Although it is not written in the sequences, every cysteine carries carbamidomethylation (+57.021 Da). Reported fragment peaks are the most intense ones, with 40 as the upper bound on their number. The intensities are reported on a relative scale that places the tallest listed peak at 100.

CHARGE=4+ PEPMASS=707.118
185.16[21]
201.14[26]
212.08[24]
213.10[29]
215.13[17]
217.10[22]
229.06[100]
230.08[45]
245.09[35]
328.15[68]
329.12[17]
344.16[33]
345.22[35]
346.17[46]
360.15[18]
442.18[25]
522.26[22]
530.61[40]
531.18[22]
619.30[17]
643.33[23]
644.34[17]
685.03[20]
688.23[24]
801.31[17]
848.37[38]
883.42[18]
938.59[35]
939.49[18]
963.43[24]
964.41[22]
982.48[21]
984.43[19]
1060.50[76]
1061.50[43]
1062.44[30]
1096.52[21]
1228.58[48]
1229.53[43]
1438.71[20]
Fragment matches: 245.09 is y4++, 619.30 is y5 +M, 848.37 is y7 +TQ, 963.43 is y8 +D, 1060.50 is y9 +P, 801.31 is y22+++, 229.06 is b2 +NN, 328.15 is b3 +V, 213.10 is b4++ +P, 883.42 is b17++, 212.08 is b2-NH3, 982.48 is b10-NH3, 201.14 is a2, 643.33 is a6, 1061.50 is y9 M+1
Best match: NNVPFVLAGSIRDDGPLPDTQMDLIK [fairly high]
Elemental formula: C124H201N33O40S
Theoretical neutral mass: 2824.4429 Da
Bonds covered: 8 of 25
From protein: ornithine cyclodeaminase (Tery_4659, Q10VU6)
Protein positions: 590-615

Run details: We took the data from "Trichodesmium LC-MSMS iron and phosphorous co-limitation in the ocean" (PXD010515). Sample source (organism): Trichodesmium erythraeum IMS101. Experimental condition: strain: IMS101. Digestion protease: trypsin. Data acquired on Orbitrap Fusion. Fragment masses are of low resolution, good to about 0.5 m/z.